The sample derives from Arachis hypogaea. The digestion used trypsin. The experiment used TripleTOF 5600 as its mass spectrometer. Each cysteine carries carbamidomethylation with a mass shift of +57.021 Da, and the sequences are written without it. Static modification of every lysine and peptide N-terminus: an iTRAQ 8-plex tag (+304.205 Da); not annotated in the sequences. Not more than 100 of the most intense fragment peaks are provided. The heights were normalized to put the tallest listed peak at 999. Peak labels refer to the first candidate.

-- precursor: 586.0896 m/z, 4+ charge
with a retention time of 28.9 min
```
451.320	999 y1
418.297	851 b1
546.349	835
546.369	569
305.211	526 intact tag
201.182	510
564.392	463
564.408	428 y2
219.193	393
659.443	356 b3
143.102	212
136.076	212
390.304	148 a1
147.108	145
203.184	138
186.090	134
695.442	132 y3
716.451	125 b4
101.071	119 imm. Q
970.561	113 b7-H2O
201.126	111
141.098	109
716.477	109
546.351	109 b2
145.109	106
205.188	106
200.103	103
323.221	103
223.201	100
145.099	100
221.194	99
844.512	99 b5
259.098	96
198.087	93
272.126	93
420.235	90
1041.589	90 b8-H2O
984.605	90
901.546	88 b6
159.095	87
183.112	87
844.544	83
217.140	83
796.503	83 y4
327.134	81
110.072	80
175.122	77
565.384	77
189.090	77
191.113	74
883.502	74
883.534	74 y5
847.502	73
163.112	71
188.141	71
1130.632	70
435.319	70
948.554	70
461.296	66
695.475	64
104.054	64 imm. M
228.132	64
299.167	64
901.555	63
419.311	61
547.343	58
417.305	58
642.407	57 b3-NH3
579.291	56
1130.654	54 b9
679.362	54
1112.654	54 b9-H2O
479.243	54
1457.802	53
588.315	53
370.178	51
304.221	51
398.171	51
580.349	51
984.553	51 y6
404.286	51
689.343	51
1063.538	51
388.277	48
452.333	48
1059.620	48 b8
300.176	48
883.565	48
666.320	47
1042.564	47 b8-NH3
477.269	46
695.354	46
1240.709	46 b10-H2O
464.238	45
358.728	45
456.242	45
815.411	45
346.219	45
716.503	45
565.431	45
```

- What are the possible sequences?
  IQLGQGSAAQVTSTMLK
P(correct): 99%

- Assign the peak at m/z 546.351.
  The annotation at m/z 546.351 is b2, which stands for the first 2 residues (IQ), charge 1+.

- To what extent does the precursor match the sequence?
  m/z (calc) = 586.0897; error = -0.1 ppm.